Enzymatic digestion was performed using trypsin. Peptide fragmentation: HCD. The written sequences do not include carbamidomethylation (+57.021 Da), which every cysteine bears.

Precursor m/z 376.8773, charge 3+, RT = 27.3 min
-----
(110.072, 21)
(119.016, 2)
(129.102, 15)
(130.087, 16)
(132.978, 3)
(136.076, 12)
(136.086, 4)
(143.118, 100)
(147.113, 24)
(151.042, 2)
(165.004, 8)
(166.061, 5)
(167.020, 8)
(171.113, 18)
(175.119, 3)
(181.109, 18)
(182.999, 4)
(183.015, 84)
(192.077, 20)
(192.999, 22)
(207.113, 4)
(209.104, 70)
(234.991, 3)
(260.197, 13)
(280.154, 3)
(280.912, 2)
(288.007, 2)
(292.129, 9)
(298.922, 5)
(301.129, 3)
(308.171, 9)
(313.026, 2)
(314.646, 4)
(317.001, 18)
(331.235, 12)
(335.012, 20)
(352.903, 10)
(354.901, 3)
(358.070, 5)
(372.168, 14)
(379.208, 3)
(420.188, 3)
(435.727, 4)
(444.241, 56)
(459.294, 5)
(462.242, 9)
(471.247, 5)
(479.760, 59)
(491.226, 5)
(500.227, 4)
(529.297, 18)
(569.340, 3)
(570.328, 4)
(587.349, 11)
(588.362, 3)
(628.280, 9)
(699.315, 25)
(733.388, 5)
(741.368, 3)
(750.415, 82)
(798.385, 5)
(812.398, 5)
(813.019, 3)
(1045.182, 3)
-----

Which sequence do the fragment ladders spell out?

Precursor at m/z 376.8773 and 3+, hence neutral mass 1127.610 Da.

Series: y; read from: C-terminus; start: water plus a proton (19.018):
y1 147.113: +128.095 = K
y2 260.197: +113.084 = L/I
y3 331.235: +71.038 = A
y4 459.294: +128.059 = Q
y5 587.349: +128.055 = Q
y6 750.415: +163.066 = Y
From the final y ion to the whole peptide (MH+): 378.20 = residues not identified by this step

The b ladder begins at 1.007 (a proton) and is read from the N-terminus:
b2 171.113: +170.106 = tentatively A + V, or G + L/I, order unknown
b4 379.208: +208.095 = tentatively A + H, order unknown
b ion 798.385: +419.177 = residues not identified by this step
MH+ minus water minus the last b ion: 312.22 = tentatively R + R

Reading, N- to C-terminus: [gap 170.106][gap 208.095]YQQALK (unresolved stretches are given as masses). Each L may be isoleucine.

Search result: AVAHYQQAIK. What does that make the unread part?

170.106 = AV (calculated 170.106)
208.095 = AH (calculated 208.096)
The peptide's calculated mass is 1127.609 Da.

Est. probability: 0.99
Fragment annotation:
110.07	imm. H
129.10	y1-18
130.09	y1-17
136.08	imm. Y
143.12	a2
147.11	y1
171.11	b2
181.11	internal-AH-28
209.10	internal-AH
260.20	y2
292.13	internal-YQ
301.13	internal-HY
308.17	internal-VAH
331.24	y3
372.17	internal-AHY
379.21	b4
420.19	internal-YQQ
435.73	y7-17^2
444.24	y7^2
459.29	y4
471.25	y8-17^2
479.76	y8^2
491.23	internal-YQQA
500.23	internal-AHYQ
529.30	y9^2
570.33	y5-17
587.35	y5
733.39	y6-17
750.42	y6
798.39	b7